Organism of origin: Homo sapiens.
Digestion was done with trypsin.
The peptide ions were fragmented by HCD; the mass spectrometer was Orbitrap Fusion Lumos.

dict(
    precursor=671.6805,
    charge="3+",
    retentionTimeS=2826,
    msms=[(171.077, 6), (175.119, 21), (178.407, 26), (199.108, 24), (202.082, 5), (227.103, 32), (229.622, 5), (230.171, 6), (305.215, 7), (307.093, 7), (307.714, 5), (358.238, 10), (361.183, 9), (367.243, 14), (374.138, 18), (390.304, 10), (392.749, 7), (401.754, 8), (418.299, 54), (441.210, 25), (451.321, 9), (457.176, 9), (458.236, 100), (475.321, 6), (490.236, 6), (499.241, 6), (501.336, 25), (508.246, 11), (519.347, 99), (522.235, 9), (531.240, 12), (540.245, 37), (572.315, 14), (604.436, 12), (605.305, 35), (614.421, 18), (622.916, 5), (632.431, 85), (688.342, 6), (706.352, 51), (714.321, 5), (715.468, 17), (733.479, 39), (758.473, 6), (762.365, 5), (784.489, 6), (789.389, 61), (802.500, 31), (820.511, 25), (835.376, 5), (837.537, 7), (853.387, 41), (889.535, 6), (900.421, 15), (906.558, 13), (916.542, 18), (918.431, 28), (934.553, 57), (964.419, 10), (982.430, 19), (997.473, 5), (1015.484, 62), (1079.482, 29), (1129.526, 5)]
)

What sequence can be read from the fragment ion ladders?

The precursor sits at m/z 671.6805 with charge 3+, so the neutral mass is 2012.020 Da.

y series | from C-terminus | start H2O + H+ (19.018):
y1 175.119: +156.101 = R
y ion 361.183: +186.064 = perhaps W, or A + D, or E + G (order unknown)
y ion 458.236: +97.053 = P
y ion 605.305: +147.069 = F
y ion 706.352: +101.047 = T
y ion 853.387: +147.035 = M(+15.99)
y ion 982.430: +129.043 = E
y ion 1079.482: +97.052 = P
Whole peptide (MH+) minus the last y ion: 933.54 = an unassigned stretch

b ladder as read from the N-terminus, with a proton (1.007) as the base:
b1 418.299: +417.292 = L/I with the terminal +304.21
b2 519.347: +101.048 = T
b3 632.431: +113.084 = L/I
b4 733.479: +101.048 = T
b5 820.511: +87.032 = S
b6 934.553: +114.042 = N

That gives [TMTpro]-LTLTSNPEM[Oxidation]TFP<186.064>R; these steps do not settle the rest. Read L as L or I.

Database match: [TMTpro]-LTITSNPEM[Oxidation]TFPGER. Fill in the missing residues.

186.064 Da is GE, whose residues add up to 186.064.
Whole peptide: calculated 2012.021 Da, measured 2012.020.

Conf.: 0.99
Peak annotations:
y1 175.119
int(PE-CO) 199.108
int(SN) 202.082
int(PE) 227.103
y4++ 229.622
intact tag 305.215
y3 361.183
int(PEM[Oxidation]) 374.138
a1 390.304
b1 418.299
y4-NH3 441.210
y4 458.236
b2-H2O 501.336
y9-CH4SO++ 508.246
b2 519.347
y9-H2O++ 531.240
y9++ 540.245
a3 604.436
y5 605.305
b3-H2O 614.421
b3 632.431
y6-H2O 688.342
y6 706.352
b4-H2O 715.468
b4 733.479
y7-CH4SO 789.389
b5-H2O 802.500
b5 820.511
y7-H2O 835.376
y7 853.387
a6 906.558
b6-H2O 916.542
y8-CH4SO 918.431
b6 934.553
y8-H2O 964.419
y8 982.430
y9-CH4SO 1015.484
y9 1079.482
y10-CH4SO 1129.526